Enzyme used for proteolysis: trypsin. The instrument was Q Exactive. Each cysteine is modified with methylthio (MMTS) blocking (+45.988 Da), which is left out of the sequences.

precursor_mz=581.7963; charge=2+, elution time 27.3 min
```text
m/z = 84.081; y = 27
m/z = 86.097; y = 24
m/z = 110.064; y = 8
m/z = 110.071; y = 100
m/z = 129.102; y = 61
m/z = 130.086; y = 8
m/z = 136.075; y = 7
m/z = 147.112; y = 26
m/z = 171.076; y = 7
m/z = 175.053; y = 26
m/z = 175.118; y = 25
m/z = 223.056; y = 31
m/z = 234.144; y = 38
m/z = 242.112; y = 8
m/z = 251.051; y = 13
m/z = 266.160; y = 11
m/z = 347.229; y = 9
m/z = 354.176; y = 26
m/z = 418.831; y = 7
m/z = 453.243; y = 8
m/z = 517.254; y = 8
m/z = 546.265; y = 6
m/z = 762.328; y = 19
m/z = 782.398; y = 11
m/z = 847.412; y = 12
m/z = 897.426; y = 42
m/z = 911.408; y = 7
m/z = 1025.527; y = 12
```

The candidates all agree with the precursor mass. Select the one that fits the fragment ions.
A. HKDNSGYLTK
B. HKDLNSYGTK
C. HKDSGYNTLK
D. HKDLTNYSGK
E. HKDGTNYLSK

E, namely HKDGTNYLSK. Matching the b and y ions to the spectrum gives 5 for A, 5 for B, 5 for C, 5 for D and 7 for E.

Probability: 99%
Matched peaks:
84.081: imm(K-NH3)
86.097: imm(L/I)
110.071: imm(H)
129.102: y1-H2O
130.086: y1-NH3
136.075: imm(Y)
147.112: y1
234.144: y2
266.160: b2
347.229: y3
782.398: y7
897.426: y8
1025.527: y9